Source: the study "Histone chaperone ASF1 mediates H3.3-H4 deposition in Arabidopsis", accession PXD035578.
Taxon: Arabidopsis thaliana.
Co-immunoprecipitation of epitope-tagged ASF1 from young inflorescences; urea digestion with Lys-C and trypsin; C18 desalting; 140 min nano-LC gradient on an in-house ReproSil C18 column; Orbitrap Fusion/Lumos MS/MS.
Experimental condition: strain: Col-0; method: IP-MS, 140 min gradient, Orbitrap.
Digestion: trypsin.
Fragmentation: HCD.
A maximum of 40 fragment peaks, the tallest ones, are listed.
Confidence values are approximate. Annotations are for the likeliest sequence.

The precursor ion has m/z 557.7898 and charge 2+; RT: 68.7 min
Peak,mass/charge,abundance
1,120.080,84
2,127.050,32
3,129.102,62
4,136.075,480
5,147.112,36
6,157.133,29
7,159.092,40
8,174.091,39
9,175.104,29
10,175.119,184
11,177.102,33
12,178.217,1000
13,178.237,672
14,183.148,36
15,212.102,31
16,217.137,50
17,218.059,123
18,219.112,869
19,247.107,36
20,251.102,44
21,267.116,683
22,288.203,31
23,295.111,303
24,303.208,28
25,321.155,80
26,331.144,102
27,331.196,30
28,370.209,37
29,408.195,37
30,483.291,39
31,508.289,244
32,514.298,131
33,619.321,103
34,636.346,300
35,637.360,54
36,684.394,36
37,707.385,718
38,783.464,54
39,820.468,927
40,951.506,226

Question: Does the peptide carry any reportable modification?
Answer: The answer is no.

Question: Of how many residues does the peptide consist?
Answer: 9 residues.

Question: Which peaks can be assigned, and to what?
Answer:
136.075 → imm Y
175.119 → y1
267.116 → a2
295.111 → b2
321.155 → y2-NH3
370.209 → internal LAQG
408.195 → b3
508.289 → y4
619.321 → y5-NH3
636.346 → y5
707.385 → y6
820.468 → y7
951.506 → y8

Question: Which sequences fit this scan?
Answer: YMLAQGLYR
ID confidence: 99%